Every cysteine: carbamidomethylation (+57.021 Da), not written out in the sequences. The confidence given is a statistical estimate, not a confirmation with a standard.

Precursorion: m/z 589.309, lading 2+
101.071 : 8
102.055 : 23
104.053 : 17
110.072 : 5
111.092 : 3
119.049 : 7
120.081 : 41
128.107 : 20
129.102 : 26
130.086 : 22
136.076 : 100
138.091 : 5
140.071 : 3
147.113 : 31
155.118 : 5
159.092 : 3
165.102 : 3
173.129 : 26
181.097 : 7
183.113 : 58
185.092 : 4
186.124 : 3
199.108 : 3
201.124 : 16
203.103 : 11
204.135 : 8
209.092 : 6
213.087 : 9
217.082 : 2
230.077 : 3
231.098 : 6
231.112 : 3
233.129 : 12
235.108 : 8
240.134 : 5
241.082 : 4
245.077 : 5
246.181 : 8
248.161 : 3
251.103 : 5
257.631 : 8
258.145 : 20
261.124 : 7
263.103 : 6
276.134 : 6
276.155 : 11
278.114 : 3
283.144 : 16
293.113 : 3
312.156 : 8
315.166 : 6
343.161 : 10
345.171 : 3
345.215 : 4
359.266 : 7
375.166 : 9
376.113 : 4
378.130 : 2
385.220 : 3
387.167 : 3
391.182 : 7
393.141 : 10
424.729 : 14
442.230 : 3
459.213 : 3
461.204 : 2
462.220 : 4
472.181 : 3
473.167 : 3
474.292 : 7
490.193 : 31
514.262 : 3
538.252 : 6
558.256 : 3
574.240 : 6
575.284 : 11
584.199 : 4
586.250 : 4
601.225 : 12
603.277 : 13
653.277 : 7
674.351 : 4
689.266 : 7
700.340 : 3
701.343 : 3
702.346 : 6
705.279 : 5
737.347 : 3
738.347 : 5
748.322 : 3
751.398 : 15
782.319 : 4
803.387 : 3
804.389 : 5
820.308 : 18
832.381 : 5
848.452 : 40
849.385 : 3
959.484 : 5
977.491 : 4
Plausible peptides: {"VTEPYNDLVK": "near certain"}
Chemical formula: C53H84N12O18 | Calculated monoisotopic mass: 1176.6027 Da | Share of listed intensity explained: 51% | Bonds covered: 7 of 9 | Neutral mass: 1176.603 Da | Residues whose order the peaks leave open: V1-T2, Y5-N6
Fragment ions: 147.113 is y1, 246.181 is y2, 359.266 is y3, 474.292 is y4, 751.398 is y6, 848.452 is y7, 424.729 is y7^2+, 977.491 is y8, 201.124 is b2, 129.102 is y1-18, 130.086 is y1-17, 959.484 is y8-18, 183.113 is b2-18, 312.156 is b3-18, 173.129 is a2, 343.161 is int. NDL, 375.166 is int. PYN, 393.141 is int. YND, 442.230 is int. NDLV, 490.193 is int. PYND, 603.277 is int. PYNDL, 702.346 is int. PYNDLV, 102.055 is imm. E, 136.076 is imm. Y

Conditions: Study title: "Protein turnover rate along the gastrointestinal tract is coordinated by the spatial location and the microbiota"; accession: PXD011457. The analysed material came from Mus musculus. Experimental condition: fraction: SAX fraction pH 3. enzyme=trypsin. Peptide fragmentation: HCD.